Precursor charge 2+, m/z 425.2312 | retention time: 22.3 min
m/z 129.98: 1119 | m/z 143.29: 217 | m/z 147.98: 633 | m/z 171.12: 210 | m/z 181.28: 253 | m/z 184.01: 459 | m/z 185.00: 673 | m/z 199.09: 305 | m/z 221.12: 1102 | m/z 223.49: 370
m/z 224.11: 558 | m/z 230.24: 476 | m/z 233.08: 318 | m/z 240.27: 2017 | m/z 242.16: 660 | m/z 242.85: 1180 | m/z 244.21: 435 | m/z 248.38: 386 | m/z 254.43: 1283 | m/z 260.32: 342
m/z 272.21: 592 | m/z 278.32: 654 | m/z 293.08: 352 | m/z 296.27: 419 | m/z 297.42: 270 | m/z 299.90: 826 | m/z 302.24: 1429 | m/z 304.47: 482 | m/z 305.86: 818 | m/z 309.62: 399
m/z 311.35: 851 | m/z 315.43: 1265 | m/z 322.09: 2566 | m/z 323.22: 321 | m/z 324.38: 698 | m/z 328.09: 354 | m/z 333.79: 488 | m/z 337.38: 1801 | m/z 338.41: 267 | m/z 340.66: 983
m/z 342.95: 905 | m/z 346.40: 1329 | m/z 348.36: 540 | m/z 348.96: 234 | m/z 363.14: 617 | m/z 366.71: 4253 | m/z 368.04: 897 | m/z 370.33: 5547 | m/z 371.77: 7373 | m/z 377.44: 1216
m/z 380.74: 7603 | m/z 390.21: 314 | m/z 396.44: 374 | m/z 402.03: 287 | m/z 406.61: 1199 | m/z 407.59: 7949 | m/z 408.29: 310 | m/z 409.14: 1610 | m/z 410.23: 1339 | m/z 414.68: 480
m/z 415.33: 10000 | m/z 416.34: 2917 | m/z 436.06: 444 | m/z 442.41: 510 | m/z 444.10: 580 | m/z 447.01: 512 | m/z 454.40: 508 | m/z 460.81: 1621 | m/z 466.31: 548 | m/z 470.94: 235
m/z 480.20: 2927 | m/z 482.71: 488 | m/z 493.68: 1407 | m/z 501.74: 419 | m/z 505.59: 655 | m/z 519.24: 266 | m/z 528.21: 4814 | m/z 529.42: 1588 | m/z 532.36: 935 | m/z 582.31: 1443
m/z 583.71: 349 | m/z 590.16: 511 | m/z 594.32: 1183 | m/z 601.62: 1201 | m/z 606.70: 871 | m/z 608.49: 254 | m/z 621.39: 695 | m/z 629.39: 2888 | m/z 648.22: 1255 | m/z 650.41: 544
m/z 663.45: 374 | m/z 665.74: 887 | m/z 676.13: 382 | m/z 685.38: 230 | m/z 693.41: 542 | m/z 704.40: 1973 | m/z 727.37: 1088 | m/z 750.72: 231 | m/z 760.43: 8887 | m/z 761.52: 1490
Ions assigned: 221.12: y2, 322.09: y3, 409.14: y4, 480.20: y5, 242.16: b2, 370.33: b3, 528.21: b5, 629.39: b6, 760.43: b7, 380.74: b7++, 224.11: b2-H2O, 761.52: b7 M+1
Call: KIQASTMA 98%
Molecular formula: C35H64N10O12S | Precursor error: +6.2 ppm | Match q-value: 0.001 | Source protein: Transgelin-2 (TAGLN2, P37802) | Precursor neutral mass: 848.448 Da | Order taken from the database: K1-I2

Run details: Material from Homo sapiens was analysed. Sample details: strain: RERF-LC-KJ; material: cells; health: lung adenocarcinoma. Digestion was done with trypsin. The peptide ions were fragmented by CID; the mass spectrometer was LTQ Orbitrap. Expect fragment mass errors of up to 0.5 m/z.